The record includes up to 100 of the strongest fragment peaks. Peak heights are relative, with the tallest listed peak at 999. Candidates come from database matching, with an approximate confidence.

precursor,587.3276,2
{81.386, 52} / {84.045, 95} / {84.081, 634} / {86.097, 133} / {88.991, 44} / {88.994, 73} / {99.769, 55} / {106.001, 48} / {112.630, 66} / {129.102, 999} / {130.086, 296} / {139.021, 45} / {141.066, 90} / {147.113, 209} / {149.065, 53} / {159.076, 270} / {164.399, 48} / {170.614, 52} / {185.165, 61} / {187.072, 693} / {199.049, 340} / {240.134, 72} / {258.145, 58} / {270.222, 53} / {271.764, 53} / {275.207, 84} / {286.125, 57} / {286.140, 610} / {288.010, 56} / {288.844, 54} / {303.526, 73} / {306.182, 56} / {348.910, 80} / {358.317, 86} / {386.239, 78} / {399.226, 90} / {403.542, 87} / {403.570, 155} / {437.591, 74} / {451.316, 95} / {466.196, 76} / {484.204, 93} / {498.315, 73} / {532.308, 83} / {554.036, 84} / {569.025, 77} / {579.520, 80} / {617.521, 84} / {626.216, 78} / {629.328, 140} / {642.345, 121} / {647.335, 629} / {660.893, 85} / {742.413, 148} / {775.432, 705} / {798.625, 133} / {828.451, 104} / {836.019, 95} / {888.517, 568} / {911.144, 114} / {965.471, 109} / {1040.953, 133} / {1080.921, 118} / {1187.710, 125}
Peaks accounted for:
- immonium E-H2O, 84.045
- immonium K-NH3, 84.081
- immonium L/I, 86.097
- y1-H2O, 129.102
- y1-NH3, 130.086
- y1, 147.113
- a2, 159.076
- b2, 187.072
- a3, 258.145
- y2, 275.207
- b3, 286.140
- y3-NH3, 386.239
- b4, 399.226
- y4, 532.308
- y5-H2O, 629.328
- b6, 642.345
- y5, 647.335
- y6, 775.432
- y7, 888.517
Proposed peptide: GEVLKDEQKK
Conf.: firm, 99%
Modifications: none
Molecular formula: C50H88N14O18
Calculated monoisotopic mass: 1172.6401 Da
Share of listed intensity explained: 63%
Backbone bonds with an ion: 7 of 9
Observed mass: 1172.641 Da
Residues the ladder does not order: G1-E2, E7-Q8

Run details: The sample was obtained from Schistosoma mansoni. Digestion: trypsin.